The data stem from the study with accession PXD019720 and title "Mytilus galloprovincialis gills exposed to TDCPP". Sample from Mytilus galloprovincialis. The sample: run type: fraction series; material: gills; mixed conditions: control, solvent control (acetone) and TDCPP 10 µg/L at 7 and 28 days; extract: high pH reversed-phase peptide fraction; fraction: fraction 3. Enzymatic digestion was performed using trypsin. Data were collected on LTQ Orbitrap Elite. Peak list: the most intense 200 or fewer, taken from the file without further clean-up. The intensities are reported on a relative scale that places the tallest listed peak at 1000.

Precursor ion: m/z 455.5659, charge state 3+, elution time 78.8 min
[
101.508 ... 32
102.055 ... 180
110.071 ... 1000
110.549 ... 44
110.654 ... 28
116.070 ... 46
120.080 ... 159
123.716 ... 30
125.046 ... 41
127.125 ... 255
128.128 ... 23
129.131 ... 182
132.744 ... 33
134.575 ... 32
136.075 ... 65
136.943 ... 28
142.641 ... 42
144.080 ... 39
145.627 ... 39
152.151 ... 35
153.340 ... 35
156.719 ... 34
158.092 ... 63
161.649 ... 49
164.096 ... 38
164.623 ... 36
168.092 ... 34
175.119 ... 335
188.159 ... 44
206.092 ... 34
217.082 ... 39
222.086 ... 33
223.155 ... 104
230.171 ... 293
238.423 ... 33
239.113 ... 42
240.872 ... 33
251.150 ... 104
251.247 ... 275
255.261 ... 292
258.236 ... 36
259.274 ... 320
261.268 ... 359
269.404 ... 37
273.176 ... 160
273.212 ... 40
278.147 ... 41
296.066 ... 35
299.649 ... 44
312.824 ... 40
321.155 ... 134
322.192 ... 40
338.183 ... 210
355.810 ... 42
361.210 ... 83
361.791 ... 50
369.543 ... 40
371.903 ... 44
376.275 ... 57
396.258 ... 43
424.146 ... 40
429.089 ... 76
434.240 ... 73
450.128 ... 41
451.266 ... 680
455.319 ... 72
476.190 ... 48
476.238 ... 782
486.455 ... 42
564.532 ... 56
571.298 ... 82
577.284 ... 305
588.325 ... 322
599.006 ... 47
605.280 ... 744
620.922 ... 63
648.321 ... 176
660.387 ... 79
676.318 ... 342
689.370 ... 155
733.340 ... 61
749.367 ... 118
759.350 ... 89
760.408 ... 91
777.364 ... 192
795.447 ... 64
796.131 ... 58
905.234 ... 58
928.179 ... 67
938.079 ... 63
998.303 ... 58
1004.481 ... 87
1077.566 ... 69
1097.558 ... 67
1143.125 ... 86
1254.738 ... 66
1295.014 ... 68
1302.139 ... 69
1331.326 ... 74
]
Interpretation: [TMT6plex]-MDEATHLYR
P(correct): 0.99
Close rivals: none
Modifications: a TMT 6/10/11-plex tag on the N-terminus; Molecular formula: C56[13C]4H94N15[15N]O18S; Monoisotopic mass: 1363.6757 Da; Precursor mass error: +0.1 ppm; Explained intensity: 62%; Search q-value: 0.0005; Stretches of unproven order: none
Identified fragments: imm H at 110.071 | b2 at 476.238 | b3 at 605.280 | y3 at 451.266 | b4 at 676.318 | y1 at 175.119 | y4 at 588.325 | a3 at 577.284 | intact tag at 230.171 | tag reporter at 127.125 | y2 at 338.183 | b5 at 777.364 | tag reporter at 129.131 | imm E at 102.055 | a4 at 648.321 | y5 at 689.370 | y2-NH3 at 321.155 | a5 at 749.367 | int HL at 251.150 | int HL-CO at 223.155 | y6 at 760.408 | b5-H2O at 759.350 | y8 at 1004.481 | b1 at 361.210 | y4-NH3 at 571.298 | y3-NH3 at 434.240 | imm Y at 136.075 | y1-NH3 at 158.092 | int TH at 239.113 | tag reporter at 128.128